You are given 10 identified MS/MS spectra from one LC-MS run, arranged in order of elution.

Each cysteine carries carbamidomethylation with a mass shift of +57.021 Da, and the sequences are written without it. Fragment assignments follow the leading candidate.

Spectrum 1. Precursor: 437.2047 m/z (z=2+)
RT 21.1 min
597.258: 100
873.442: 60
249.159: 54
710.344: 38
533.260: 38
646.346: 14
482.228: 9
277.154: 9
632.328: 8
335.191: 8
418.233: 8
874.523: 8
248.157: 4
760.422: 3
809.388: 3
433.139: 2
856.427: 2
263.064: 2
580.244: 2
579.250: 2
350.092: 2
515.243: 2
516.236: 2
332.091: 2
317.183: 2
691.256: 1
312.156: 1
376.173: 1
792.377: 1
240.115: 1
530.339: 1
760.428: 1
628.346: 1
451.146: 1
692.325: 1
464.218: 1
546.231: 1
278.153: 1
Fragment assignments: y2 at 248.157, y3 at 335.191, y4 at 482.228, y5 at 597.258, y6 at 710.344, b2 at 277.154, y3-H2O at 317.183, y4-H2O at 464.218, y5-CH4SO at 533.260, y5-H2O at 579.250, y6-H2O at 692.325, a2 at 249.159, internal DM[+15.9949]ST at 451.146
Peptide matches:
1. YIDM[+15.9949]STK (secure)
Formula: C37H60N8O14S | Calculated mass: 872.3950 Da | Error: -0.1 ppm | Explained intensity: 67% | Bonds covered: 5 of 6

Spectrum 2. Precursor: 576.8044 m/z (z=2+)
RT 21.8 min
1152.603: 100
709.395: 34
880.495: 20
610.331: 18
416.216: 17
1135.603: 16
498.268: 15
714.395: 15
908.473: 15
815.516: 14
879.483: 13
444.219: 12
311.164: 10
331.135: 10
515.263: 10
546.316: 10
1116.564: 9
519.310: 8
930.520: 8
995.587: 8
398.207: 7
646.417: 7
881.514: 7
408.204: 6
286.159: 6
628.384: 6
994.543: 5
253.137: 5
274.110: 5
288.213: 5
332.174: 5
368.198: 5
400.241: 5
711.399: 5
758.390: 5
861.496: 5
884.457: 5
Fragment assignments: y5 at 610.331, y6 at 709.395, y8 at 879.483, y9 at 994.543, y8-H2O at 861.496, y9-CH4SO at 930.520
Peptide matches:
1. SADGIVSTM[+15.9949]KK (probable)
Formula: C47H85N13O18S | Calculated mass: 1151.5856 Da | Error: +7.5 ppm | Explained intensity: 18% | Bonds covered: 4 of 10

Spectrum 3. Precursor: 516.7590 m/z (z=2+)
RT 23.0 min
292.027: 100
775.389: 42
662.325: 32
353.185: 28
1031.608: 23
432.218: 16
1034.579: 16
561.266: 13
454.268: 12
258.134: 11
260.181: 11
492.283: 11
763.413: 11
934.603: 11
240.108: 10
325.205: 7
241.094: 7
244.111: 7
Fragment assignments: y3 at 432.218, y4 at 561.266, y6 at 775.389, b3-H2O at 353.185
Peptide matches:
1. EQLTEEQR (probable)
Formula: C41H69N13O18 | Calculated mass: 1031.4884 Da | Error: +14.6 ppm | Explained intensity: 27% | Bonds covered: 3 of 7

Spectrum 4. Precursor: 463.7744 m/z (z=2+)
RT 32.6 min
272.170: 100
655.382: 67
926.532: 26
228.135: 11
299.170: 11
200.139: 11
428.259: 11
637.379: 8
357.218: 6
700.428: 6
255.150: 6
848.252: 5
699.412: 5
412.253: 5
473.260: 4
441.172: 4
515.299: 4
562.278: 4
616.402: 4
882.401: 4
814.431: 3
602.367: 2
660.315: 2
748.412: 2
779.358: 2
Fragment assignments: y2 at 272.170, y4 at 515.299, y6 at 699.412, b2 at 228.135, b3 at 299.170, b4 at 412.253, b6 at 655.382, y2-NH3 at 255.150, b6-H2O at 637.379, a2 at 200.139, precursor at 926.532
Peptide matches:
1. NIAIKDPR (probable)
Formula: C40H71N13O12 | Calculated mass: 925.5345 Da | Error: -0.3 ppm | Explained intensity: 81% | Bonds covered: 4 of 7

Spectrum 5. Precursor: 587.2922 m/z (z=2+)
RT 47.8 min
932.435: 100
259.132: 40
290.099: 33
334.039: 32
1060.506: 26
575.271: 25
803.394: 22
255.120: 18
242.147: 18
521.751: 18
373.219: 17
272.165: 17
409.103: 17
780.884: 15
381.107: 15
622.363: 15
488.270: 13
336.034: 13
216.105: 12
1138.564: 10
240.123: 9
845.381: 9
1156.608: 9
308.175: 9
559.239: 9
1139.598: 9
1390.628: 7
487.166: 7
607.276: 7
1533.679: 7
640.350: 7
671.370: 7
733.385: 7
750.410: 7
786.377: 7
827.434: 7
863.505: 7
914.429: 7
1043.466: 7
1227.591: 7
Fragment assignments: y3 at 373.219, y5 at 575.271, y7 at 803.394, y8 at 932.435, y9 at 1060.506, b2 at 242.147, y7-NH3 at 786.377, y8-H2O at 914.429, y9-NH3 at 1043.466, y9-H2O^2 at 521.751
Peptide matches:
1. IQEDLSDTPR (secure)
Formula: C48H80N14O20 | Calculated mass: 1172.5673 Da | Error: +2.1 ppm | Explained intensity: 40% | Bonds covered: 5 of 9

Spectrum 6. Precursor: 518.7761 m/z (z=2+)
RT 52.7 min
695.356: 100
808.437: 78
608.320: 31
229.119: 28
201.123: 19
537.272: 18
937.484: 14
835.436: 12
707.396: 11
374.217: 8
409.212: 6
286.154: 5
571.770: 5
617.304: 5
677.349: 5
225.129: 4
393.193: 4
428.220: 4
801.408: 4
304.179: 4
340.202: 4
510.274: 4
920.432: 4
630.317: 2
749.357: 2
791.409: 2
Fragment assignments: y3 at 374.217, y4 at 537.272, y5 at 608.320, y6 at 695.356, y7 at 808.437, y8 at 937.484, b2 at 229.119, y2-NH3 at 286.154, y6-H2O at 677.349, y7-NH3 at 791.409, y8-NH3 at 920.432, a2 at 201.123, precursor-NH3^2 at 510.274
Peptide matches:
1. VEISAYAQR (secure)
Formula: C45H73N13O15 | Calculated mass: 1035.5349 Da | Error: +2.6 ppm | Explained intensity: 83% | Bonds covered: 6 of 8

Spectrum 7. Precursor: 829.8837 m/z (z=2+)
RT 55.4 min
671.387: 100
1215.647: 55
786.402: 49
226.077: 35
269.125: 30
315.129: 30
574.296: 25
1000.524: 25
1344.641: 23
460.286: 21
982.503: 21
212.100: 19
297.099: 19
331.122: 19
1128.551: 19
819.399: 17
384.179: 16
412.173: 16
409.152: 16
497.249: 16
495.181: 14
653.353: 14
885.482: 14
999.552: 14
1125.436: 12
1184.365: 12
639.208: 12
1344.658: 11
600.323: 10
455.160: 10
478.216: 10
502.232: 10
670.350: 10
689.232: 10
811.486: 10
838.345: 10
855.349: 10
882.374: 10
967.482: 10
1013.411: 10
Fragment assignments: y7 at 786.402, y8 at 885.482, y10 at 1128.551, y12 at 1344.641, b3 at 315.129, y6-H2O at 653.353, y9-NH3 at 982.503, b8-H2O at 855.349
Peptide matches:
1. ENAESENVDPNAELK (probable)
Formula: C67H107N19O30 | Calculated mass: 1657.7431 Da | Error: +5.9 ppm | Explained intensity: 23% | Bonds covered: 4 of 14

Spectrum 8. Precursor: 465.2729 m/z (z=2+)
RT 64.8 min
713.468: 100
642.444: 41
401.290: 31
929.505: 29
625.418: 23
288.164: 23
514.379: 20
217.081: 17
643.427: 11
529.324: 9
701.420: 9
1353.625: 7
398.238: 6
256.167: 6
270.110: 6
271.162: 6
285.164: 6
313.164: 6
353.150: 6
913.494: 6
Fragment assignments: y3 at 401.290, y4 at 514.379, y6 at 713.468, b2 at 217.081, b3-H2O at 270.110
Peptide matches:
1. SEAQILLR (probable)
Formula: C40H72N12O13 | Calculated mass: 928.5342 Da | Error: -3.2 ppm | Explained intensity: 48% | Bonds covered: 3 of 7

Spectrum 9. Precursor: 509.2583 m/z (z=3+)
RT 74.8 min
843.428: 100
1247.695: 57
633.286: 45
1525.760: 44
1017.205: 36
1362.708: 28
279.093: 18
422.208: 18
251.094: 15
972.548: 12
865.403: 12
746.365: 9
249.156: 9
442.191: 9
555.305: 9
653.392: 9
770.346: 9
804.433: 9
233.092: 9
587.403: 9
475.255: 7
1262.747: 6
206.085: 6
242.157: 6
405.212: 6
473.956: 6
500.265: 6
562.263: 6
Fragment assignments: y5 at 633.286, y6 at 746.365, y7 at 843.428, y7^2 at 422.208, y11 at 1362.708, b2 at 279.093, precursor at 1525.760
Peptide matches:
1. YDYLKPIAEEER (probable)
Formula: C69H104N16O23 | Calculated mass: 1524.7460 Da | Error: +4.6 ppm | Explained intensity: 51% | Bonds covered: 5 of 11

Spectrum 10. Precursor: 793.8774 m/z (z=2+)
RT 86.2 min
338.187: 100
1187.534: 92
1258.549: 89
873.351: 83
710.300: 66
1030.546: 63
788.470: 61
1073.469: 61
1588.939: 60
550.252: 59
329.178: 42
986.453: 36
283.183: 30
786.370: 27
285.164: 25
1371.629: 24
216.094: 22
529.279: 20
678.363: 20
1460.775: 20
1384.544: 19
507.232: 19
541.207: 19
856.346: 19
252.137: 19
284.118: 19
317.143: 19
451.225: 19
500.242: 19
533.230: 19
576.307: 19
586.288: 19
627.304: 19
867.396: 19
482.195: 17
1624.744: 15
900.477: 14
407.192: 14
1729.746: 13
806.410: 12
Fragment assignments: y2 at 338.187, y4 at 550.252, y5 at 710.300, y6 at 873.351, y7 at 986.453, y8 at 1073.469, y9 at 1187.534, y10 at 1258.549, y11 at 1371.629, b2 at 216.094, b3 at 329.178, y4-NH3 at 533.230, y6-NH3 at 856.346
Peptide matches:
1. NTLANSLYCPDYR (secure)
Formula: C68H103N19O23S | Calculated mass: 1585.7195 Da | Error: +13.1 ppm | Explained intensity: 53% | Bonds covered: 9 of 12

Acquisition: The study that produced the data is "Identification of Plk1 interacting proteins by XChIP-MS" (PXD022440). Sample origin: Xenopus laevis. Formaldehyde cross-linked nuclei, sonication, immunoprecipitation with anti-Plk1 or pre-immune serum on protein A Sepharose, short SDS-PAGE, in-gel trypsin digestion; nanoRSLC C18 75 cm, 180 min gradient, TripleTOF 4600, DDA top 20 CID. Conditions of this sample: material: chromatin immunoprecipitate from sperm nuclei replicated in egg extract; extract: formaldehyde cross-linked chromatin immunoprecipitation, in-gel tryptic digest. Enzyme used for proteolysis: trypsin. The instrument used was TripleTOF 4600.